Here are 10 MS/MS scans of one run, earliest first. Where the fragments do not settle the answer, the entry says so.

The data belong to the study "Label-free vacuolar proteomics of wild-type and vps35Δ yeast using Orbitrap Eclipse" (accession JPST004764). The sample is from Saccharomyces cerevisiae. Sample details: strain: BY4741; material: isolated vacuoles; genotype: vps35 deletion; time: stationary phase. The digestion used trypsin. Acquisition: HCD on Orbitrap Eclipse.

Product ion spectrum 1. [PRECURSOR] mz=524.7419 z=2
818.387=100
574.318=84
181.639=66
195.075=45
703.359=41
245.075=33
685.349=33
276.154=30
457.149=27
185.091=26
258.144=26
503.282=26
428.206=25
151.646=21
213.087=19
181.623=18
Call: ETDEANIEK (confidence 99%)
Elemental formula: C42H69N11O20
Protein match: Centromere-binding protein 1 (CBF1, P17106)
What each peak is:
| m/z | ion |
|---|---|
| 276.154 | y2+ |
| 503.282 | y4+ |
| 574.318 | y5+ |
| 703.359 | y6+ |
| 818.387 | y7+ |
| 258.144 | y2-H2O+ |
| 685.349 | y6-H2O+ |
| 213.087 | b2-H2O+ |
| 245.075 | int. DE |

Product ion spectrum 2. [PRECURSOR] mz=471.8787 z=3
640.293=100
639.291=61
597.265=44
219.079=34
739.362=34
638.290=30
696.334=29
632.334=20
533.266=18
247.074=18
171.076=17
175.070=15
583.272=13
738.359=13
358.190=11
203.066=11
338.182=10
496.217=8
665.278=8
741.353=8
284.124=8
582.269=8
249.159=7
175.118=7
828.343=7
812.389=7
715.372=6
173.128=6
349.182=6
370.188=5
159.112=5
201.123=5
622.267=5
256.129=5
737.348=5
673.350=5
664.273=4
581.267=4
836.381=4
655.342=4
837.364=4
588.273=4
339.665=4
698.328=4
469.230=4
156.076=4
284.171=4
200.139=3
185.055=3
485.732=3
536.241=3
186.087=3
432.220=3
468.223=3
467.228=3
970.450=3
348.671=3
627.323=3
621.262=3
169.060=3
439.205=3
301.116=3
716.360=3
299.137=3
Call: ANEESAADNLDHK (confidence 90%)
Elemental formula: C56H88N18O25
Protein match: Chromatin structure-remodeling complex subunit RSC9 (RSC9, Q03124)
What each peak is:
| m/z | ion |
|---|---|
| 284.171 | y2+ |
| 741.353 | y6+ |
| 812.389 | y7+ |
| 970.450 | y9+ |
| 485.732 | y9++ |
| 186.087 | b2+ |
| 169.060 | b2-NH3+ |

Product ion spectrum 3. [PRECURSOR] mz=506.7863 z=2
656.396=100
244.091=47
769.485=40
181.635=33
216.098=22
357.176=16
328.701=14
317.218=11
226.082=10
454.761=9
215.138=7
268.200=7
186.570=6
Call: NELPLEGLK (confidence 90%)
Elemental formula: C45H77N11O15
Protein match: 1-phosphatidylinositol 3-phosphate 5-kinase FAB1 (FAB1, P34756)
What each peak is:
| m/z | ion |
|---|---|
| 317.218 | y3+ |
| 656.396 | y6+ |
| 328.701 | y6++ |
| 769.485 | y7+ |
| 244.091 | b2+ |
| 357.176 | b3+ |
| 226.082 | b2-H2O+ |
| 216.098 | a2+ |

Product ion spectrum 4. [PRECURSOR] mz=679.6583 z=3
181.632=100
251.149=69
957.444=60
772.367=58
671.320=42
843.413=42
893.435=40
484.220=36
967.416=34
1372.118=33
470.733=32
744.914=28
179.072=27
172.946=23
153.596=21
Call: LHYGHPDFINATFM(ox)TTR (confidence 90%)
Elemental formula: C92H133N25O26S
What each peak is:
| m/z | ion |
|---|---|
| 671.320 | y5+ |
| 772.367 | y6+ |
| 843.413 | y7+ |
| 957.444 | y8+ |
| 251.149 | b2+ |
| 484.220 | b8++ |

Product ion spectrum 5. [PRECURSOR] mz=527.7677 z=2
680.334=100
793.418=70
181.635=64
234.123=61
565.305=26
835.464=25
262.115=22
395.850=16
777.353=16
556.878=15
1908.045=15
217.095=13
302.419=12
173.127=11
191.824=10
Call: NFIDATFAR (confidence 90%)
Elemental formula: C48H71N13O14
Protein match: Nonsense-mediated mRNA decay protein 2 (NMD2, P38798)
What each peak is:
| m/z | ion |
|---|---|
| 565.305 | y5+ |
| 680.334 | y6+ |
| 793.418 | y7+ |
| 262.115 | b2+ |
| 234.123 | a2+ |

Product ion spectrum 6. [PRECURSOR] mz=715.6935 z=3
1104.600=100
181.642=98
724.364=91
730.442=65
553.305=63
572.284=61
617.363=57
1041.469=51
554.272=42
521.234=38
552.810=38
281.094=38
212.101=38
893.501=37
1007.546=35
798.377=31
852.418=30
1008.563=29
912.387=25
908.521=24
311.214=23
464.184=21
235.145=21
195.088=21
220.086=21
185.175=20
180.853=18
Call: HGYITPENEPNYLELVTR (confidence 90%)
Elemental formula: C96H145N25O31
Protein match: Uncharacterized protein YJR142W (YJR142W, P47173)
What each peak is:
| m/z | ion |
|---|---|
| 617.363 | y5+ |
| 730.442 | y6+ |
| 893.501 | y7+ |
| 1007.546 | y8+ |
| 1104.600 | y9+ |
| 552.810 | y9++ |
| 195.088 | b2+ |
| 572.284 | b5+ |
| 798.377 | b7+ |
| 1041.469 | b9+ |
| 521.234 | b9++ |
| 554.272 | b5-H2O+ |
| 212.101 | int. PN |

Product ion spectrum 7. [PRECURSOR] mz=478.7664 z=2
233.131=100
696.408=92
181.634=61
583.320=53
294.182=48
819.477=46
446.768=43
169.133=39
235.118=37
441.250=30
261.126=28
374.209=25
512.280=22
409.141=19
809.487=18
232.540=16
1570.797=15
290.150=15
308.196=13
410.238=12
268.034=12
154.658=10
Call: M(ox)LLAAFFK (confidence 99%)
Elemental formula: C47H73N9O10S
Protein match: Metal resistance protein YCF1 (YCF1, P39109)
What each peak is:
| m/z | ion |
|---|---|
| 294.182 | y2+ |
| 441.250 | y3+ |
| 512.280 | y4+ |
| 583.320 | y5+ |
| 696.408 | y6+ |
| 809.487 | y7+ |
| 261.126 | b2+ |
| 374.209 | b3+ |
| 233.131 | a2+ |
| 446.768 | precursor-CH4SO++ |
| 290.150 | int. AAF |

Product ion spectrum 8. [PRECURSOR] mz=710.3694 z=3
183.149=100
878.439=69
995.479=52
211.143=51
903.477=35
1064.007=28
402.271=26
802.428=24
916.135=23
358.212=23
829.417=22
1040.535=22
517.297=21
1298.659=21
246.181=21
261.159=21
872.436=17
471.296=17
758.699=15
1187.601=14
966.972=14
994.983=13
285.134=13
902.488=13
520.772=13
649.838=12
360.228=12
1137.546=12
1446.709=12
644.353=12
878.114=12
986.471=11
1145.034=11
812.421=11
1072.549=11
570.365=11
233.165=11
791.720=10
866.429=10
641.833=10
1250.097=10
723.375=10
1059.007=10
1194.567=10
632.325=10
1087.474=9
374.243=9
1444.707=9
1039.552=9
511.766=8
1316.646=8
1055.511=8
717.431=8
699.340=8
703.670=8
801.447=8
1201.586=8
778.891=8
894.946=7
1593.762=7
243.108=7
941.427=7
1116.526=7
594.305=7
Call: VTNQLQFPEFLLQAHSEK (confidence 60%); else something else (confidence 40%)
What each peak is:
| m/z | ion |
|---|---|
| 699.340 | y6+ |
| 812.421 | y7+ |
| 1298.659 | y11+ |
| 649.838 | y11++ |
| 723.375 | y12++ |
| 778.891 | y13-NH3++ |

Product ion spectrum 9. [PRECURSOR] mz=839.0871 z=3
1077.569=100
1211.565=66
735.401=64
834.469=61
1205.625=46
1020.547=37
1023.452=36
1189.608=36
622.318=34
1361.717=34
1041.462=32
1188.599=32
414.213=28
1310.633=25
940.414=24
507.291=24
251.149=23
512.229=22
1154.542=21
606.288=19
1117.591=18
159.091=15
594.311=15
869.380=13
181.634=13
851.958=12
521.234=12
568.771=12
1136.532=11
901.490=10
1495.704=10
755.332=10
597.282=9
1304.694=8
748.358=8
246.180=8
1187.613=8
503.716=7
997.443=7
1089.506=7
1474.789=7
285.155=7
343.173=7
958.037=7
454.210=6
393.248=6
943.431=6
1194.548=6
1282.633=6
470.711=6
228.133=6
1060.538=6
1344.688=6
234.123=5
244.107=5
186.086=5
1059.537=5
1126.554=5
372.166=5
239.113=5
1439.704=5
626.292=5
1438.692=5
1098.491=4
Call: LHYPDENATLGVQGWVLDNFVK (confidence 99%)
Elemental formula: C116H171N29O34
Protein match: Phosphatidylinositol 3-kinase VPS34 (VPS34, P22543)
What each peak is:
| m/z | ion |
|---|---|
| 246.180 | y2+ |
| 393.248 | y3+ |
| 507.291 | y4+ |
| 622.318 | y5+ |
| 735.401 | y6+ |
| 834.469 | y7+ |
| 1020.547 | y8+ |
| 1077.569 | y9+ |
| 1205.625 | y10+ |
| 1304.694 | y11+ |
| 1361.717 | y12+ |
| 1474.789 | y13+ |
| 251.149 | b2+ |
| 414.213 | b3+ |
| 626.292 | b5+ |
| 755.332 | b6+ |
| 869.380 | b7+ |
| 940.414 | b8+ |
| 470.711 | b8++ |
| 1041.462 | b9+ |
| 521.234 | b9++ |
| 1154.542 | b10+ |
| 1211.565 | b11+ |
| 606.288 | b11++ |
| 1310.633 | b12+ |
| 1438.692 | b13+ |
| 1495.704 | b14+ |
| 748.358 | b14++ |
| 1060.538 | y9-NH3+ |
| 1187.613 | y10-H2O+ |
| 1188.599 | y10-NH3+ |
| 594.311 | y10-H2O++ |
| 1344.688 | y12-NH3+ |
| 1023.452 | b9-H2O+ |
| 512.229 | b9-H2O++ |
| 1136.532 | b10-H2O+ |
| 568.771 | b10-H2O++ |
| 1194.548 | b11-NH3+ |
| 597.282 | b11-H2O++ |
| 1126.554 | a10+ |
| 1282.633 | a12+ |
| 186.086 | int. NA |
| 228.133 | int. VQ |
| 244.107 | int. GW |
| 285.155 | int. GVQ |
| 343.173 | int. GWV |
| 372.166 | int. QGW |
| 159.091 | Imm-W |
| 1189.608 | y10-NH3+ M+1 |
| 1439.704 | b13+ M+1 |

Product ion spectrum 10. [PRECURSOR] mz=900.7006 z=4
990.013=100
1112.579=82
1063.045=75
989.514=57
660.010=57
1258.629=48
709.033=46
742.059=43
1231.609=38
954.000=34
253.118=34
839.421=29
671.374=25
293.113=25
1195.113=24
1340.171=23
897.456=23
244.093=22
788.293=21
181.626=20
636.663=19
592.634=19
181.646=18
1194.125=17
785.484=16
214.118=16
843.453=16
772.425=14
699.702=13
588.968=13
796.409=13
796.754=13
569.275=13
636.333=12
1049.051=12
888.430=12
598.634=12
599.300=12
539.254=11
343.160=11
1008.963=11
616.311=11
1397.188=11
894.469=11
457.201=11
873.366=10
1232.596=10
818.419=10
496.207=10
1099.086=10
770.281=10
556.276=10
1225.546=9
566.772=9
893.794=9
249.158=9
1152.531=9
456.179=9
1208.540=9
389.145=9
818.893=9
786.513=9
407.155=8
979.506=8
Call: TLHSVNEHVDVPGHLSAIAFVYEYIVNVNEYA (confidence 90%)
Elemental formula: C165H243N41O50
Protein match: Carboxypeptidase S (CPS1, P27614)
What each peak is:
| m/z | ion |
|---|---|
| 253.118 | y2+ |
| 496.207 | y4+ |
| 566.772 | b10++ |
| 1231.609 | b11+ |
| 616.311 | b11++ |
| 818.419 | b15++ |
| 897.456 | b17++ |
| 598.634 | b17+++ |
| 954.000 | b18++ |
| 636.333 | b18+++ |
| 989.514 | b19++ |
| 660.010 | b19+++ |
| 1063.045 | b20++ |
| 709.033 | b20+++ |
| 1112.579 | b21++ |
| 742.059 | b21+++ |
| 1194.125 | b22++ |
| 796.409 | b22+++ |
| 1258.629 | b23++ |
| 839.421 | b23+++ |
| 1340.171 | b24++ |
| 893.794 | b24+++ |
| 888.430 | b17-H2O++ |
| 214.118 | int. VN |
| 244.093 | int. NE |
| 293.113 | int. YE |
| 343.160 | int. VNE |
| 389.145 | int. NEY-H2O |
| 407.155 | int. NEY |
| 456.179 | int. YEY |
| 539.254 | int. FVYE |
| 636.663 | b18+++ M+1 |
| 990.013 | b19++ M+1 |